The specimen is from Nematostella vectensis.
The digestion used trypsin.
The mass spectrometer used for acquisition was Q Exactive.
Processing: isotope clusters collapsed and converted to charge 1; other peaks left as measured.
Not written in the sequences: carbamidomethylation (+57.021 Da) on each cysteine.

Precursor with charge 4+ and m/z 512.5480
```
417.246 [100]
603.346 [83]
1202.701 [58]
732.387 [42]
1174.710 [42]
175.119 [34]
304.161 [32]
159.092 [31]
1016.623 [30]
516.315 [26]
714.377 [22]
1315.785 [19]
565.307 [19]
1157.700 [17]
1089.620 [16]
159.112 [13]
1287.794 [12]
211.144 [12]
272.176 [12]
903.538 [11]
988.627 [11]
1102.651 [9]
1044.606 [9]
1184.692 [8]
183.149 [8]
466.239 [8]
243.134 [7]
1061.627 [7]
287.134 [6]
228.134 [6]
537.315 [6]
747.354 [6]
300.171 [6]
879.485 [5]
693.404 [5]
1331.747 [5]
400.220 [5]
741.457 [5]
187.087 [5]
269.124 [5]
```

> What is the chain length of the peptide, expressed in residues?
17 amino acid residues.

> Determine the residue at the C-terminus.
R = arginine.

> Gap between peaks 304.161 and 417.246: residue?
They sit 113.085 apart, and that matches leucine or isoleucine (L/I) (residue mass 113.084).

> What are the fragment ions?
175.119 -> y1+ +R, 304.161 -> y2+ +E, 417.246 -> y3+ +I, 516.315 -> y4+ +V, 603.346 -> y5+ +S, 732.387 -> y6+ +E, 228.134 -> b2+ +LN, 466.239 -> b4+ +TH, 565.307 -> b5+ +V, 693.404 -> b6+ +K, 903.538 -> b8+ +PL, 1016.623 -> b9+ +I, 1202.701 -> b10+ +W, 1315.785 -> b11+ +I, 287.134 -> y2-NH3+, 400.220 -> y3-NH3+, 714.377 -> y6-H2O+, 1184.692 -> b10-H2O+, 537.315 -> a5+, 988.627 -> a9+, 1174.710 -> a10+, 1287.794 -> a11+, 183.149 -> PL-CO internal, 211.144 -> PL internal, 243.134 -> IE internal, 272.176 -> IW-CO internal, 300.171 -> IW internal, 159.092 -> imm. W

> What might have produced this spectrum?
LNTHVKPLIWIESVIER
Conf.: secure, 99%

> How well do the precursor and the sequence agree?
Error in ppm: +0.1 (calculated m/z 512.5479).

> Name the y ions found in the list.
y1, y2, y3, y4, y5 and y6.